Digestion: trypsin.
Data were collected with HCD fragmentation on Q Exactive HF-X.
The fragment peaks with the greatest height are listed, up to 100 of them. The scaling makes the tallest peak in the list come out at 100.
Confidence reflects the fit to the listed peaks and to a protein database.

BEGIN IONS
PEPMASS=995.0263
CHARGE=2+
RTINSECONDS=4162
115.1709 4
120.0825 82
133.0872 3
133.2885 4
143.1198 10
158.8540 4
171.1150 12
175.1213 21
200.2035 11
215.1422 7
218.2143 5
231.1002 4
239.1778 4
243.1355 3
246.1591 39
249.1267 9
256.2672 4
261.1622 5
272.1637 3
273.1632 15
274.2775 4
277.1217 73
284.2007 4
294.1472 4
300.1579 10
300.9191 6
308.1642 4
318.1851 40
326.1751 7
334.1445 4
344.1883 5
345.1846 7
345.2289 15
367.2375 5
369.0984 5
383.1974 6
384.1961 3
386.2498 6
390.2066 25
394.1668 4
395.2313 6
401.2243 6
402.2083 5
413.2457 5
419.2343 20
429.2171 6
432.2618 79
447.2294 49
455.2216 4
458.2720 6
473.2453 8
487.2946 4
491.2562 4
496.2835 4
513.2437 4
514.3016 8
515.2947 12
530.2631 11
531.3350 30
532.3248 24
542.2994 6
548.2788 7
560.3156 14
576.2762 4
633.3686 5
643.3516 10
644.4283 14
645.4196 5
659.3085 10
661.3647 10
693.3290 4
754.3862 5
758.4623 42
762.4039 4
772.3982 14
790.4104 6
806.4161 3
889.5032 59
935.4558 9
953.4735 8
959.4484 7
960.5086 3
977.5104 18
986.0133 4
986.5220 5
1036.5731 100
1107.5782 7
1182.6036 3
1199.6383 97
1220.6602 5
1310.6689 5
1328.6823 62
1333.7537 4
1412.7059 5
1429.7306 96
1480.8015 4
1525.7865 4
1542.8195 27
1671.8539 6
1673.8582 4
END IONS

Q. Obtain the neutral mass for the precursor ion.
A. In daltons, 1988.038, from (m/z − 1.00728) × 2.

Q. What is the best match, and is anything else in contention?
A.
1. GLFELTEYFMNLVSVAR - 0.99

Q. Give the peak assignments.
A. 175.1213 [y1], 246.1591 [y2], 345.2289 [y3], 432.2618 [y4], 531.3350 [y5], 758.4623 [y7], 889.5032 [y8], 1036.5731 [y9], 1199.6383 [y10], 1328.6823 [y11], 1429.7306 [y12], 1542.8195 [y13], 1671.8539 [y14], 171.1150 [b2], 318.1851 [b3], 447.2294 [b4], 560.3156 [b5], 661.3647 [b6], 790.4104 [b7], 953.4735 [b8], 514.3016 [y5-NH3], 1182.6036 [y10-NH3], 1310.6689 [y11-H2O], 1412.7059 [y12-NH3], 1525.7865 [y13-NH3], 429.2171 [b4-H2O], 542.2994 [b5-H2O], 643.3516 [b6-H2O], 772.3982 [b7-H2O], 935.4558 [b8-H2O], 143.1198 [a2], 419.2343 [a4], 633.3686 [a6], 986.0133 [precursor-H2O^2], 215.1422 [internal LT], 231.1002 [internal TE], 243.1355 [internal EL], 249.1267 [internal FE-CO], 261.1622 [internal LF], 277.1217 [internal FE], 326.1751 [internal ELT-H2O], 344.1883 [internal ELT], 390.2066 [internal LFE], 394.1668 [internal TEY], 491.2562 [internal FELT], 120.0825 [immonium F], 986.5220 [precursor-H2O^2 iso1]